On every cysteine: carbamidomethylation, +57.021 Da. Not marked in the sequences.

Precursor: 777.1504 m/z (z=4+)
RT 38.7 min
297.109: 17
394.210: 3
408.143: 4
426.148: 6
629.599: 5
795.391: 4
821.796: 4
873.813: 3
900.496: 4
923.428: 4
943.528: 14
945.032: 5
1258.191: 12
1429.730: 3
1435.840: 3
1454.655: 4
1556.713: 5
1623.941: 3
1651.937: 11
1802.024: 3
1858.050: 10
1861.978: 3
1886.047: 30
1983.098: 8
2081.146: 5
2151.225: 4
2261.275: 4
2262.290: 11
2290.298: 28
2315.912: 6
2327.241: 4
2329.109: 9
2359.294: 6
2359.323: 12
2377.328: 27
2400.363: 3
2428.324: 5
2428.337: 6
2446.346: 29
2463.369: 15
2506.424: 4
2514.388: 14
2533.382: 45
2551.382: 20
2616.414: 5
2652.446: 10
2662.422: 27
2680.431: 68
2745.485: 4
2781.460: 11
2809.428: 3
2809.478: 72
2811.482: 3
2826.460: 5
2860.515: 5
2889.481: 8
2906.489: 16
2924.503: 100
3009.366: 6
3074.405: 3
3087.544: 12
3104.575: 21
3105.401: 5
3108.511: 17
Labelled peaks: y2 (297.109); b7²⁺ (394.210); y3-H2O (408.143); y3 (426.148); b8 (900.496); b16²⁺ (943.528); y13 (1454.655); a14 (1623.941); b14 (1651.937); a16 (1858.050); b16 (1886.047); b17 (1983.098); a20 (2262.290); b20 (2290.298); b21-H2O (2359.323); b21 (2377.328); b22-CH4SO (2400.363); b22-H2O (2446.346); b23-H2O (2533.382); b23 (2551.382); a24 (2652.446); b24-H2O (2662.422); b24 (2680.431); b25-CH4SO (2745.485); b25 (2809.478); b26-CH4SO (2860.515); b26-H2O (2906.489); b26 (2924.503)
Putative peptide: VIGRDM(+15.99)VIYPKLIHPHPPPISSSEEDY, probability 90%
Modified residues: oxidation on M6; Theoretical neutral mass: 3104.5641 Da; Cleavages seen: 11 of 26; Residues whose order the peaks leave open: V1-V7, Y9-H14, P15-H16, P18-I20

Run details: The sample comes from Arabidopsis thaliana. The enzyme used for digestion was chymotrypsin.